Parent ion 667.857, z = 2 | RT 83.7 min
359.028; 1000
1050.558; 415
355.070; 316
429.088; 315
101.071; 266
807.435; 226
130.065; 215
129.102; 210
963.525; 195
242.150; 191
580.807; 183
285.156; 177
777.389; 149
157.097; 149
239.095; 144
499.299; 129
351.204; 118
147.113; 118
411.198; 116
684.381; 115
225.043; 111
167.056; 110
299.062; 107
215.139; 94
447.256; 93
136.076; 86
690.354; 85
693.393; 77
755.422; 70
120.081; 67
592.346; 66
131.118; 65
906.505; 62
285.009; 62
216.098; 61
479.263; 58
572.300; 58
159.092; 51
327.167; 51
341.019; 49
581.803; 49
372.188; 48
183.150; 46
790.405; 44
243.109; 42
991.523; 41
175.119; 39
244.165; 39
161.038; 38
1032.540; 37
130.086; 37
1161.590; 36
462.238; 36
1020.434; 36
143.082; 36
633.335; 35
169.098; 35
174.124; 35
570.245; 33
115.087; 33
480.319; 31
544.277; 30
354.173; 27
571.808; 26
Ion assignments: 147.113 y1 | 351.204 y3 | 479.263 y4 | 592.346 y5 | 693.393 y6 | 807.435 y7 | 906.505 y8 | 963.525 y9 | 1050.558 y10 | 157.097 b1 | 285.156 b2 | 372.188 b3 | 130.086 y1-NH3 | 462.238 y4-NH3 | 790.405 y7-NH3 | 1032.540 y10-H2O | 1161.590 y11-NH3 | 580.807 y11-H2O 2+ | 354.173 b3-H2O | 411.198 b4-H2O | 129.102 a1 | 101.071 Q immonium | 120.081 F immonium
Plausible peptides:
1. [Carbamyl]-LQSGVNTLQGFK (prob. 0.99)
Molecular formula: C58H95N17O19
Source protein: Bromodomain-containing protein 7 (BRD7, Q9NPI1)
Location: 378-389
Protein's organism: Homo sapiens
Measured neutral mass: 1333.699 Da
Order not shown by the fragments: G10-F11

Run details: Source species: Homo sapiens. Recorded for this sample: strain: U2OS; treatment: untreated; time: 0 h; extract: His10-SUMO-2 conjugate purification (denaturing). enzyme=trypsin. Fragmentation = HCD.